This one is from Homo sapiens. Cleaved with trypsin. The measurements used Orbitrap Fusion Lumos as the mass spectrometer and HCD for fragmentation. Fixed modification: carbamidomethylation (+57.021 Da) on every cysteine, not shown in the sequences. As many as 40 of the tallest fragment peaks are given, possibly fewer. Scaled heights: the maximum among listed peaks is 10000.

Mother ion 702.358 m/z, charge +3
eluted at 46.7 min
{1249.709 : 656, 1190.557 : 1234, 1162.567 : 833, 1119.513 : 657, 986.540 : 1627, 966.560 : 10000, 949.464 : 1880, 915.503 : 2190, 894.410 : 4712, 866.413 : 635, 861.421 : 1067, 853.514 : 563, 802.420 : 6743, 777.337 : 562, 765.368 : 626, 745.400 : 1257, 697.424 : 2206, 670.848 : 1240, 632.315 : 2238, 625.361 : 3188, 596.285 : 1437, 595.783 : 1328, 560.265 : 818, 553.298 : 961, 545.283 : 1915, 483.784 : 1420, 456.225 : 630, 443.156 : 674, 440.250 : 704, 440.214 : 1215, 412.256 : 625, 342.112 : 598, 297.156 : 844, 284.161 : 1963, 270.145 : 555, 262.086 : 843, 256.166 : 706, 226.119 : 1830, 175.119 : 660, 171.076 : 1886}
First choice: SNYRPFEPQALGLSPSWR (confidence 99%)
Mods: none
Chemical formula: C96H141N27O27
Calculated mass: 2104.0490 Da
Intensity explained: 50%
Bonds covered: 9 of 17
Precursor neutral mass: 2104.052 Da
Cleavage: one end was not made by the enzyme
Stretches of unproven order: S1-F6, P8-Q9, P15-W17
Ions assigned:
y1	175.12
y4	545.28
y5	632.32
y6	745.40
y7	802.42
y8	915.50
y9	986.54
y12^2	670.85
b6	765.37
b7	894.41
b9	1119.51
b9^2	560.27
b10	1190.56
b10^2	595.78
a7	866.41
a10	1162.57
internal-PQ	226.12
internal-PQA	297.16
b10^2+i	596.29